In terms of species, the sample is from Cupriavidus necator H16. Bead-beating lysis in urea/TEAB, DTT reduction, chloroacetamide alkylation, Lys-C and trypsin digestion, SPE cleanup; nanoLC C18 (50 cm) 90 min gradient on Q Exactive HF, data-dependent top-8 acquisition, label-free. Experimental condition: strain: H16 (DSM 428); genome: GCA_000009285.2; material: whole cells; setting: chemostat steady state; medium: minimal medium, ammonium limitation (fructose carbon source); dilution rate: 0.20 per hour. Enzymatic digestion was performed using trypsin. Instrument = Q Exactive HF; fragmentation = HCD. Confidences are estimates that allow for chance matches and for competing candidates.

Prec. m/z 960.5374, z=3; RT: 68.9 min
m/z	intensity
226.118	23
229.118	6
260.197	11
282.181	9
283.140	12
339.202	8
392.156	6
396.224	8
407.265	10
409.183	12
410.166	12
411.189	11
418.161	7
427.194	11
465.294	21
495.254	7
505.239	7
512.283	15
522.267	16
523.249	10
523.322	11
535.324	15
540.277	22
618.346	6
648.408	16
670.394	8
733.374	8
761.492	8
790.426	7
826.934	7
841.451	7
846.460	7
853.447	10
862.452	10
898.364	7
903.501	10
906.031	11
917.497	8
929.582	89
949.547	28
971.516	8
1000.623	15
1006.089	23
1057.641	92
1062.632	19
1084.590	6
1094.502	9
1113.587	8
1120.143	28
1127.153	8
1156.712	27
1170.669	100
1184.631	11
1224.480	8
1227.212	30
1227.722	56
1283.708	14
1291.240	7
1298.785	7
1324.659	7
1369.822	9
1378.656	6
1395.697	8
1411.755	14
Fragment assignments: 260.20 -> y2 +IK, 407.27 -> y3 +F, 535.32 -> y4 +Q, 648.41 -> y5 +I, 761.49 -> y6 +I, 929.58 -> y8 +PA, 465.29 -> y8^2, 1000.62 -> y9 +A, 1057.64 -> y10 +G, 1156.71 -> y11 +V, 1298.79 -> y13 +AA, 1369.82 -> y14 +A, 906.03 -> y18^2, 949.55 -> y19^2 +S, 1006.09 -> y20^2 +L, 1062.63 -> y21^2 +L, 1120.14 -> y22^2 +D, 1170.67 -> y23^2 +T, 1227.21 -> y24^2 +I, 1291.24 -> y25^2 +Q, 427.19 -> b5, 540.28 -> b6 +I, 826.93 -> b17^2, 862.45 -> b18^2 +A, 409.18 -> b5-18, 410.17 -> b5-17, 522.27 -> b6-18, 523.25 -> b6-17, 853.45 -> b18-18^2, 512.28 -> a6, 226.12 -> internal PQ, 229.12 -> internal DL, 282.18 -> internal PAI, 283.14 -> internal GPQ, 339.20 -> internal PQI, 396.22 -> internal GPQI, 523.32 -> internal PAIIQ, 670.39 -> internal PAIIQF, 1227.72 -> y24^2+i
Peptide: GSGPQITDLLSGRLDAAAVGAPAIIQFIK
Reliability: 0.99
Other candidates: none
Share of listed intensity explained: 80%
From protein: Probable extra-cytoplasmic solute receptor (H16_B0512, Q0K3W5)
Location: 192-220
Observed mass: 2878.590 Da